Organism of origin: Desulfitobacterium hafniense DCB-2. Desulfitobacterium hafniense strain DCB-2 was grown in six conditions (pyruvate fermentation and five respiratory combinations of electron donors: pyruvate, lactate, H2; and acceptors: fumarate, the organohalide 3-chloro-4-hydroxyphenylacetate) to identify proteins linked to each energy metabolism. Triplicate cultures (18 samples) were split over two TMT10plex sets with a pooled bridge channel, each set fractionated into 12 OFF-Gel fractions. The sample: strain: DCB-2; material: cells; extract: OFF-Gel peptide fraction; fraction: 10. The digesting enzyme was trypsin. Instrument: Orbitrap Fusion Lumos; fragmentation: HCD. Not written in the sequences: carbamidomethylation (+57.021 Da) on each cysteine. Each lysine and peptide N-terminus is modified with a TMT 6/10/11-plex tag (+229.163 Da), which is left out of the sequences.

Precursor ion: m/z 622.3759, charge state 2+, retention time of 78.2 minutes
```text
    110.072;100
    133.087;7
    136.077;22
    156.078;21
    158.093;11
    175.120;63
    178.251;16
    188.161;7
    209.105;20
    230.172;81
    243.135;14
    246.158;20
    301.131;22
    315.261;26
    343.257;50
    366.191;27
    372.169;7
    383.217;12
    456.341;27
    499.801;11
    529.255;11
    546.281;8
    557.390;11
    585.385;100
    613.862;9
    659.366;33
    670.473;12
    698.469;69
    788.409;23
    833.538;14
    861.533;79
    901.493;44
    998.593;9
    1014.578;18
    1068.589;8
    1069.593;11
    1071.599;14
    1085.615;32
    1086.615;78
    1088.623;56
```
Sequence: LIEIYHAR
Posterior probability: 99%
Elemental formula: C55[13C]4H95N14[15N]O14; Monoisotopic mass: 1242.7287 Da; Error: +6.8 ppm; Share of listed intensity explained: 78%; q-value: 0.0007; Order not shown by the fragments: none
Annotated peaks: 110.072: imm H; 136.077: imm Y; 158.093: y1-NH3; 175.120: y1; 209.105: internal HA; 230.172: cleaved tag; 243.135: internal IE; 246.158: y2; 301.131: internal YH; 315.261: a1; 343.257: b1; 366.191: y3-NH3; 372.169: internal YHA; 383.217: y3; 456.341: b2; 499.801: b6^2; 529.255: y4-NH3; 546.281: y4; 557.390: a3; 585.385: b3; 613.862: prec-NH3^2; 659.366: y5; 670.473: a4; 698.469: b4; 788.409: y6; 833.538: a5; 861.533: b5; 901.493: y7; 998.593: b6